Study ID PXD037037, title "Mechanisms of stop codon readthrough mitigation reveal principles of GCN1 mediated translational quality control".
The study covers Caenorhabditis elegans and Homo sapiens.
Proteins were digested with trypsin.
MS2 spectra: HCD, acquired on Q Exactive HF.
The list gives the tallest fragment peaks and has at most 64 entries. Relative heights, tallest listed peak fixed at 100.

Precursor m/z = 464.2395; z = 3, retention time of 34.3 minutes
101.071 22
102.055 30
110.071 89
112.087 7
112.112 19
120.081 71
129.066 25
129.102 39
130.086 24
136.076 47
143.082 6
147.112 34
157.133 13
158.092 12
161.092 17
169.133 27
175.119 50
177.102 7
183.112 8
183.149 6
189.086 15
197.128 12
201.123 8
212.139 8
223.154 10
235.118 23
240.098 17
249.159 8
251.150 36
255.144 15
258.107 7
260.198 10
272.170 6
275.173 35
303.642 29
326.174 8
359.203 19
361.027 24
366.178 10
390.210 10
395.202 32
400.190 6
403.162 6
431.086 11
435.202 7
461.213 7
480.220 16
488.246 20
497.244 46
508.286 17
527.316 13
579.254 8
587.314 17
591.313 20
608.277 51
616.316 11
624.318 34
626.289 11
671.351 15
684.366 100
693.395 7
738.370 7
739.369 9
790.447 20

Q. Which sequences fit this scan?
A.
1) HLDNQVPVESPR (prob. 99%)

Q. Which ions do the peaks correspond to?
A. 101.07 (immonium Q) | 102.06 (immonium E) | 110.07 (immonium H) | 112.09 (immonium R-NH3) | 158.09 (y1-NH3) | 175.12 (y1) | 223.15 (a2) | 251.15 (b2) | 255.14 (y2-NH3) | 272.17 (y2) | 359.20 (y3) | 366.18 (b3) | 480.22 (b4) | 488.25 (y4) | 587.31 (y5) | 608.28 (b5) | 684.37 (y6)

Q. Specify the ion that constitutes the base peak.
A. Ion y6 is the peak at m/z 684.366: the last 6 residues (PVESPR), charge 1+.